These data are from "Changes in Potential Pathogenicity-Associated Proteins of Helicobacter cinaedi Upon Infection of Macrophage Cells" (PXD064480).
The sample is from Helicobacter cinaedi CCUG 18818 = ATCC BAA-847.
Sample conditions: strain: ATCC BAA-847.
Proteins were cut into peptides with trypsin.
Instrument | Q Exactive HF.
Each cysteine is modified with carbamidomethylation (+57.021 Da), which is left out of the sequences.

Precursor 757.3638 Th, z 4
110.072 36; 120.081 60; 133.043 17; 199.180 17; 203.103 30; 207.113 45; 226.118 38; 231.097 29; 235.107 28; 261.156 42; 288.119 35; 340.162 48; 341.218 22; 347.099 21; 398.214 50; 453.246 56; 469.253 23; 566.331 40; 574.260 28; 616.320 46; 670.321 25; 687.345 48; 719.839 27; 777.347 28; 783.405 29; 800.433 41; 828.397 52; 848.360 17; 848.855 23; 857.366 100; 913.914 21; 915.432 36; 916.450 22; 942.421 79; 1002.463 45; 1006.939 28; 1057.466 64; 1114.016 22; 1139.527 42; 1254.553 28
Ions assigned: {"110.072": "H immonium", "120.081": "F immonium", "133.043": "C(cam) immonium", "203.103": "internal TE-28", "207.113": "a2", "226.118": "internal PQ", "231.097": "internal TE", "235.107": "b2", "261.156": "y3", "288.119": "internal TEG", "340.162": "internal PQN", "341.218": "internal NLL", "347.099": "internal CDA", "398.214": "y4", "453.246": "internal PQNL", "469.253": "y5", "566.331": "internal PQNLL", "574.260": "b5", "616.320": "y6", "670.321": "b6-17", "687.345": "b6", "719.839": "y14^2", "777.347": "y15^2", "783.405": "b7-17", "800.433": "b7", "828.397": "y8", "848.360": "y16-18^2", "848.855": "y16-17^2", "857.366": "y16^2", "913.914": "y17^2", "915.432": "y9", "942.421": "y18^2", "1002.463": "y10", "1006.939": "y19^2", "1057.466": "y20^2", "1114.016": "y21^2", "1139.527": "y11", "1254.553": "y12"}
Peptide candidates:
- FSPQNLLITEGICDALDHSSPDFAHGGK (near certain, 99%)
Precursor mass error: +0.7 ppm; Bond coverage: 20 of 27; Neutral mass: 3025.426 Da; Order taken from the database: F1-S2, P3-N5, A15-L16, P21-D22, G26-K28